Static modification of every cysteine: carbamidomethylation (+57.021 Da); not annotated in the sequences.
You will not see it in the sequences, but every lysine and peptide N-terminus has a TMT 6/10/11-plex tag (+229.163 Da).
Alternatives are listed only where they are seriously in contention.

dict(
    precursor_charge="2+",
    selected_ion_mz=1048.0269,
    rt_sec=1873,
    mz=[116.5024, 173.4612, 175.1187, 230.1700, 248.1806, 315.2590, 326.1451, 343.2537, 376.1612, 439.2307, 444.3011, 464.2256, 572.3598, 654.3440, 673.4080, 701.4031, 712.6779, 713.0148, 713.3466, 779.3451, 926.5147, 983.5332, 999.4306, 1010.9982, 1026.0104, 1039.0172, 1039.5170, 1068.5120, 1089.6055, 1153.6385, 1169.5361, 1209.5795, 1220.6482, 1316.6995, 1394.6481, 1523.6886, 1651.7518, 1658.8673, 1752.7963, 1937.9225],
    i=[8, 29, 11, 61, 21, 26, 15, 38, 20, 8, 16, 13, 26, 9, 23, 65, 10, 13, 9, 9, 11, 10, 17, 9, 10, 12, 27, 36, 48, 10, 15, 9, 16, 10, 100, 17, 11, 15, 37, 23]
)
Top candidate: ITQEPQGLGYWEAW(+31.99)R, probability 90%
Modified residues: dioxidation on W14 | Molecular formula: C93[13C]4H140N23[15N]O28 | Theoretical neutral mass: 2094.0373 Da | Precursor mass error: +0.9 ppm | Share of listed intensity explained: 67% | Cleavages seen: 11 of 14 | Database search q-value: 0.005 | From protein: Sperm acrosome membrane-associated protein 3 (SPACA3, Q8IXA5) | Protein positions: 184-198 | Organism: Homo sapiens | Neutral mass: 2094.039 Da
Marked peaks:
ion	m/z
y(1)	175.1187
tag ion	230.1700
a(1)	315.2590
b(1)	343.2537
y(2)-NH3	376.1612
b(2)	444.3011
y(3)	464.2256
b(3)	572.3598
a(4)	673.4080
b(4)	701.4031
y(5)	779.3451
b(6)	926.5147
b(7)	983.5332
y(7)	999.4306
prec-H2O(2+)	1039.0172
prec-NH3(2+)	1039.5170
b(9)	1153.6385
y(9)	1169.5361
b(10)	1316.6995
y(11)	1394.6481
y(12)	1523.6886
y(13)	1651.7518
y(14)	1752.7963

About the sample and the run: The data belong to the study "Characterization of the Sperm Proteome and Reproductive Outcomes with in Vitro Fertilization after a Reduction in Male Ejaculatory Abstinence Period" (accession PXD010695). Sample organism: Homo sapiens. Experimental condition: material: sperm from semen; clinical group: normal. Cleaved with trypsin. The mass spectrometer used was Orbitrap Fusion, with HCD as the fragmentation method.